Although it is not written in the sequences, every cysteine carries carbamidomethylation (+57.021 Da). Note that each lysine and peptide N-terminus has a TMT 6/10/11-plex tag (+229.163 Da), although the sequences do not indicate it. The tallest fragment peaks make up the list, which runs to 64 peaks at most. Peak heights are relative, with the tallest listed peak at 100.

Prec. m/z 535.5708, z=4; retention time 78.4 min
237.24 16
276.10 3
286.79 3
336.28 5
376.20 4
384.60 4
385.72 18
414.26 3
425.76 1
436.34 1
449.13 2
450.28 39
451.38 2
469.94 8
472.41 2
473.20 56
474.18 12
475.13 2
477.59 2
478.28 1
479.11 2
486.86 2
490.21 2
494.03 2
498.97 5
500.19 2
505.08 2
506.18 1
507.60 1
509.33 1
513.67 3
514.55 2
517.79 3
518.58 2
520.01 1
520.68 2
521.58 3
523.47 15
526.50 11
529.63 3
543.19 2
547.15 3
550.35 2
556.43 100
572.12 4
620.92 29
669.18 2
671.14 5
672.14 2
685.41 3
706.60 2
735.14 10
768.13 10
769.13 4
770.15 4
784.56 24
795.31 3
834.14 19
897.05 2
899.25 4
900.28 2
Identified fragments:
y1: 376.20
y2: 473.20
y2^2: 237.24
y10^2: 620.92
y11^2: 685.41
b3: 543.19
b5: 770.15
b5^2: 385.72
b6: 899.25
b6^2: 450.28
b13^2: 784.56
b14^2: 834.14
y12^2 or b12^2: 735.14
y2 13C: 474.18
b6 13C: 900.28
Interpretation: ITVQVEPVCGVGVVPK (very high, 99%)
Chemical formula: C91[13C]8H169N21[15N]2O26S | Precursor error: +0.1 ppm | Backbone bonds with an ion: 6 of 15

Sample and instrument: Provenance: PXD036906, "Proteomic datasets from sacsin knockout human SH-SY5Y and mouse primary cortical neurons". Species: Mus musculus. The proteins were cleaved with trypsin. Method used for fragmentation: CID. MS2 resolution: low (0.5 m/z tolerance).